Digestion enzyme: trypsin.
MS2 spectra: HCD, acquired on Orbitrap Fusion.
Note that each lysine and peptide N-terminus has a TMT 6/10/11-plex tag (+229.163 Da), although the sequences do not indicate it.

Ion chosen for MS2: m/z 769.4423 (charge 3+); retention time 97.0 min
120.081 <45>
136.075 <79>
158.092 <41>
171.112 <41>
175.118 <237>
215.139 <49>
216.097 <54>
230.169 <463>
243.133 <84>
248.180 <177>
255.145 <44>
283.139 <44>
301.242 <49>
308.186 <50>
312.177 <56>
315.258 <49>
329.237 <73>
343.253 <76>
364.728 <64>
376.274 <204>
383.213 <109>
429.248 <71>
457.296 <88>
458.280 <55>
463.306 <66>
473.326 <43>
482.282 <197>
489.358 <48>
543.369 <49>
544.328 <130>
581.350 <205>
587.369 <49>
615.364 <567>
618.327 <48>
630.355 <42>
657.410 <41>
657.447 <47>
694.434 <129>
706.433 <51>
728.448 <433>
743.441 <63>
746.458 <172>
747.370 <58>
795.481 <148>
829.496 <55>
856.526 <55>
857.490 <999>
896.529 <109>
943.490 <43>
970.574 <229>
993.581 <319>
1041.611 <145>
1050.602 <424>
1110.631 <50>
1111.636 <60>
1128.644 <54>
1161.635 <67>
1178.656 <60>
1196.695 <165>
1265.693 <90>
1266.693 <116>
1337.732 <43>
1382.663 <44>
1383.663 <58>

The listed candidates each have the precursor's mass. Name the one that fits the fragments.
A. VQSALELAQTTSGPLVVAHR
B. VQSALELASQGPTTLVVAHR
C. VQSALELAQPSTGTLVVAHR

VQSALELASQGPTTLVVAHR, candidate B. The number of matched b and y ions is 15 for A, 21 for B and 16 for C.

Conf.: 90%
Labelled peaks: 158.092 is y1-17, 171.112 is int VA, 175.118 is y1, 215.139 is int TL, 216.097 is int QS, 230.169 is tag ion, 243.133 is int LE, 283.139 is int QGP, 301.242 is a1, 312.177 is y2, 329.237 is b1, 383.213 is y3, 457.296 is b2, 482.282 is y4, 544.328 is b3, 581.350 is y5, 587.369 is a4, 615.364 is b4, 694.434 is y6, 728.448 is b5, 795.481 is y7, 829.496 is a6, 857.490 is b6, 896.529 is y8, 970.574 is b7, 993.581 is y9, 1041.611 is b8, 1050.602 is y10, 1110.631 is b9-18, 1111.636 is b9-18 M+1, 1128.644 is b9, 1161.635 is y11-17, 1178.656 is y11, 1265.693 is y12, 1266.693 is y12 M+1